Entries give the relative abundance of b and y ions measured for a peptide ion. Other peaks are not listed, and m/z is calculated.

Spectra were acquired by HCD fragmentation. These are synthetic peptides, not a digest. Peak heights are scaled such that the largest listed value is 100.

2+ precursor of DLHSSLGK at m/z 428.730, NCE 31
147.1128 58 y1
204.1343 39 y2
229.1183 3 b2
314.6743 100 y6²⁺
317.2183 13 y3
366.1772 28 b3
371.2163 10 y7²⁺
404.2504 11 y4
453.2092 7 b4
491.2824 55 y5
540.2413 6 b5
628.3413 36 y6
653.3253 2 b6
710.3468 2 b7

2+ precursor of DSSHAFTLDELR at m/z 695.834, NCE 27
175.1190 11 y1
203.0663 2 b2
288.2030 38 y2
417.2456 28 y3
427.1572 54 b4
498.1943 69 b5
532.2725 15 y4
551.2880 78 y9²⁺
594.8040 34 y10²⁺
638.3200 32 y11²⁺
645.2627 24 b6
645.3566 16 y5
746.4043 49 y6
859.3945 4 b8
893.4727 100 y7
964.5098 95 y8
974.4214 13 b9
1101.5687 8 y9
1103.4640 12 b10
1188.6007 3 y10
1216.5481 2 b11

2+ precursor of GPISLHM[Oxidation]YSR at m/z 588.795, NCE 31
155.0815 100 b2
175.1190 12 y1
262.1510 8 y2
268.1656 20 b3
355.1580 19 y5²⁺
355.1976 18 b4
411.7000 5 y6²⁺
425.2143 14 y3
455.2160 40 y7²⁺
468.2816 7 b5
511.7580 8 y8²⁺
560.2844 17 y9²⁺
572.2497 25 y4
605.3406 13 b6
709.3086 71 y5
752.3760 4 b7
822.3927 27 y6
909.4247 81 y7
915.4393 2 b8
1002.4713 2 b9
1022.5088 20 y8

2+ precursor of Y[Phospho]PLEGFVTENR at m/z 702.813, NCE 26
175.1190 4 y1
289.1619 11 y2
341.0897 29 b2
418.2045 6 y3
454.1738 20 b3
519.2521 27 y4
532.7722 10 y9²⁺
581.2986 45 y10²⁺
583.2164 43 b4
618.3206 23 y5
640.2378 6 b5
765.3890 24 y6
787.3062 10 b6
822.4105 100 y7
886.3746 11 b7
951.4531 68 y8
1064.5371 23 y9
1116.4650 3 b9

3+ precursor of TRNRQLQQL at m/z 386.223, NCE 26
132.1019 15 y1
264.6537 2 b4²⁺
328.6830 13 b5²⁺
385.2250 52 b6²⁺
449.2543 100 b7²⁺
450.2565 8 y7²⁺
513.2836 57 b8²⁺

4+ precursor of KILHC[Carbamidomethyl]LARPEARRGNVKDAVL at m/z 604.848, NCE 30
132.1019 17 y1
242.1863 6 b2
599.8544 14 y11²⁺
609.8424 6 b10²⁺
642.3548 6 y17³⁺
667.3864 3 b17³⁺
688.0411 29 y18³⁺
705.7287 14 b18³⁺
725.7358 100 y19³⁺
729.4078 6 b19³⁺
762.4305 14 b20³⁺
763.4305 63 y20³⁺

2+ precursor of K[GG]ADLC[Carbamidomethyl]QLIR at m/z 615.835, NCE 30
175.1190 22 y1
288.2030 13 y2
314.1823 18 b2
401.2871 9 y3
429.2092 12 b3
529.3456 11 y4
542.2933 8 b4
689.3763 36 y5
702.3239 4 b5
802.4604 31 y6
830.3825 3 b6
917.4873 100 y7
988.5244 46 y8
1056.5507 5 b8

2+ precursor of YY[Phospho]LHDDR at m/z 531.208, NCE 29
175.1190 28 y1
271.6195 9 y4²⁺
290.1459 65 y2
328.1616 15 y5²⁺
329.1252 1 b4²⁺
405.1729 36 y3
407.1003 86 b2
449.6764 46 y6²⁺
520.1843 22 b3
542.2318 71 y4
655.3158 100 y5
657.2432 13 b4
772.2702 28 b5
887.2971 12 b6
898.3455 30 y6

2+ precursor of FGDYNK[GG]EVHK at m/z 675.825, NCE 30
147.1128 46 y1
205.0972 27 b2
284.1717 65 y2
320.1241 80 b3
383.2401 30 y3
434.7354 10 y6²⁺
483.1874 5 b4
512.2827 39 y4
516.2671 52 y7²⁺
573.7805 70 y8²⁺
597.2303 8 b5
602.2913 100 y9²⁺
754.4206 53 y5
839.3682 13 b6
868.4636 82 y6
968.4108 15 b7
1031.5269 39 y7
1067.4792 23 b8
1146.5538 26 y8
1203.5753 35 y9
1204.5382 29 b9

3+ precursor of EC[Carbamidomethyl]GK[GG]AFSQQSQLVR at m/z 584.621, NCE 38
175.1190 40 y1
274.1874 17 y2
290.0805 7 b2
387.2714 22 y3
515.3300 25 y4
602.3621 100 y5
730.4206 52 y6
858.4792 13 y7
945.5112 24 y8
1092.5796 11 y9
1163.6167 13 y10

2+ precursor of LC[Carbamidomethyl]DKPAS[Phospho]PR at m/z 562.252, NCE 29
272.1717 100 y2
274.1220 24 b2
389.1489 19 b3
505.7099 24 y8²⁺
517.2439 7 b4
607.2599 28 y5
735.3549 5 y6
850.3818 16 y7